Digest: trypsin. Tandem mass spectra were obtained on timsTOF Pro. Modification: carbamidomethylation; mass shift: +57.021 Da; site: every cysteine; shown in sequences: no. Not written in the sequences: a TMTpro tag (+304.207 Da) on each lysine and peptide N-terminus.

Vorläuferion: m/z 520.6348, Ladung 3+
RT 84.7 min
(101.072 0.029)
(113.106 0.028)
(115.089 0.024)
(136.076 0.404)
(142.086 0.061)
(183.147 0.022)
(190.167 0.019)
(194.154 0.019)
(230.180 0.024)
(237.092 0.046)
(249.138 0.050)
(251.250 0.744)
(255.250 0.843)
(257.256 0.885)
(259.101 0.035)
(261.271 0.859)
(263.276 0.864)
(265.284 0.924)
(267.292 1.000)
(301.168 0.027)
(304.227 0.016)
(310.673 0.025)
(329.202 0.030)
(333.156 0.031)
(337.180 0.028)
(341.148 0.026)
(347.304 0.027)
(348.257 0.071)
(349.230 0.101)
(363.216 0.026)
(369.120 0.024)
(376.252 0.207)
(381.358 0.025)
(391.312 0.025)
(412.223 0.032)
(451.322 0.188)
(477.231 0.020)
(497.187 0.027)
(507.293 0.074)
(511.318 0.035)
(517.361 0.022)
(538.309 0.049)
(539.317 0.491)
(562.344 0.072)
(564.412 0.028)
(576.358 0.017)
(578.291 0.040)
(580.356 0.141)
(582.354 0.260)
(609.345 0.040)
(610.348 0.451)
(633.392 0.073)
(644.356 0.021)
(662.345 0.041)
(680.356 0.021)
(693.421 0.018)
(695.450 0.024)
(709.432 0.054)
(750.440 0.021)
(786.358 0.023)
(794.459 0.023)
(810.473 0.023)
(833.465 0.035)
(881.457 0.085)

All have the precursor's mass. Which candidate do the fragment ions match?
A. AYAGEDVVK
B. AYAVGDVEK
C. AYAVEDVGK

The answer is B. Number of matched b and y ions: 4 for A, 8 for B and 5 for C.

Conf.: almost certain, 99%
Annotated peaks: imm. Y = 136.076 | a1 = 348.257 | b1 = 376.252 | y1 = 451.322 | a2 = 511.318 | b2 = 539.317 | y2-H2O = 562.344 | y2 = 580.356 | a3 = 582.354 | b3 = 610.348 | b4 = 709.432 | y4 = 794.459 | y5-H2O = 833.465 | b6 = 881.457